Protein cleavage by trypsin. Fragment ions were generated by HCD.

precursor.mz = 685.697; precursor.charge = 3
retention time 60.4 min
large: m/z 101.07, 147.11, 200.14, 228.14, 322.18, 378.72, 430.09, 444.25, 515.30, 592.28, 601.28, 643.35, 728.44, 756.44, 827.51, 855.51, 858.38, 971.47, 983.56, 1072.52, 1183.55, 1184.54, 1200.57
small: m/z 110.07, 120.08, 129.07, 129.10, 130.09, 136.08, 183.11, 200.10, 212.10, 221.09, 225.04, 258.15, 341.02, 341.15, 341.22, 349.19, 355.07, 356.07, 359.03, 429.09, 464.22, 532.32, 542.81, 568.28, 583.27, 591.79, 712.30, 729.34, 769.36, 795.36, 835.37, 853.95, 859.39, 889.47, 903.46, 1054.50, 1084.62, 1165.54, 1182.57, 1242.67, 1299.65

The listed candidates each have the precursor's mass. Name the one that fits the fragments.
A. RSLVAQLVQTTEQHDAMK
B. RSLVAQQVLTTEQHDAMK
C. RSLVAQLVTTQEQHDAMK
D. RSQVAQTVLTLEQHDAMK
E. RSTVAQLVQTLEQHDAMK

It is E, RSTVAQLVQTLEQHDAMK.

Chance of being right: 0.99
Peak annotations:
m/z 101.07: Q immonium
m/z 110.07: H immonium
m/z 129.10: y1-H2O
m/z 130.09: y1-NH3
m/z 147.11: y1
m/z 200.10: internal AQ
m/z 200.14: internal VQ-CO
m/z 228.14: internal VQ
m/z 258.15: b5²⁺
m/z 322.18: b6²⁺
m/z 341.22: internal QLV
m/z 349.19: y3
m/z 378.72: b7²⁺
m/z 444.25: b4
m/z 464.22: y4
m/z 515.30: b5
m/z 542.81: b10²⁺
m/z 583.27: y5-H2O
m/z 591.79: y10-H2O²⁺
m/z 592.28: y10-NH3²⁺
m/z 601.28: y5
m/z 643.35: b6
m/z 728.44: a7
m/z 729.34: y6
m/z 756.44: b7
m/z 827.51: a8
m/z 853.95: b15²⁺
m/z 855.51: b8
m/z 858.38: y7
m/z 889.47: b16²⁺
m/z 971.47: y8
m/z 983.56: b9
m/z 1054.50: y9-H2O
m/z 1072.52: y9
m/z 1084.62: b10
m/z 1182.57: y10-H2O
m/z 1183.55: y10-NH3
m/z 1200.57: y10
m/z 1299.65: y11